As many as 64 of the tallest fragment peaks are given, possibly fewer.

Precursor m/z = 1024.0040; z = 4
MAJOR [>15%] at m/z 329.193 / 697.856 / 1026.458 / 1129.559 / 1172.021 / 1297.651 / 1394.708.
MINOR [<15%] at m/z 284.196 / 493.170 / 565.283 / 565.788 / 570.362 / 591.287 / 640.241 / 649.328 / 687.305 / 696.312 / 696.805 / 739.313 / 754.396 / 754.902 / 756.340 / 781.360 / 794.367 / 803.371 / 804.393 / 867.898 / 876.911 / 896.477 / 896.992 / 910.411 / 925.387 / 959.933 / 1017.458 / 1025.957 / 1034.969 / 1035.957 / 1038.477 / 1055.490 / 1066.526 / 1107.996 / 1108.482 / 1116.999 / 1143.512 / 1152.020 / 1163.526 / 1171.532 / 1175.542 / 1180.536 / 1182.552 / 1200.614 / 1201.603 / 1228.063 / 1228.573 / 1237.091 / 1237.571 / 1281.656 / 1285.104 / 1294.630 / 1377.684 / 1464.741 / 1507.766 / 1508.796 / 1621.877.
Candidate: QHEDFVWLHDTLTETTDYAGLIIPPAPTKPDFDGPR
Assignment confidence: probable
Runners-up: none found
Mods: none
Monoisotopic mass: 4091.9905 Da
Error: -0.9 ppm
Share of listed intensity explained: 79%
Protein match: Sorting nexin-5 (Snx5, Q9D8U8)
Location: 68-103
Neutral mass: 4091.987 Da
Order taken from the database: Q1-V6, W7-L8, H9-D17, Y18-A19, P27-K29, P30-D31, F32-D33, G34-R36
Fragment ions: y13^2 697.856; y13 1394.708; y3 329.193; b20-17^2 1172.021; y12 1297.651; b17-17^2 1026.458; y10 1129.559; b20^2 1180.536; b20-18^2 1171.532; y7 803.371; b17-18^2 1025.957; b6-17 739.313; b17^2 1034.969; y5 591.287; b21-17^2 1228.573; y14 1507.766; b8-17 1038.477; b22-17^2 1285.104; b18-17^2 1107.996; y12^2 649.328; b11-17^2 696.312; y11 1200.614; b5-17 640.241; b19-17^2 1143.512; internal GLI 284.196; b4-17 493.170; b14-17^2 867.898; b6 756.340; b21^2 1237.091; y10^2 M+1 565.788; b21-18^2 1228.063; y10^2 565.283; y13-17 1377.684; y14^2 M+1 754.902; y14^2 754.396; b7-17 925.387; b19^2 1152.020; b8 1055.490; b9-17 1175.542

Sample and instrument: Taxon: Mus musculus. Digestion protease: trypsin. The measurements used Orbitrap Exploris 480 as the mass spectrometer and HCD for fragmentation.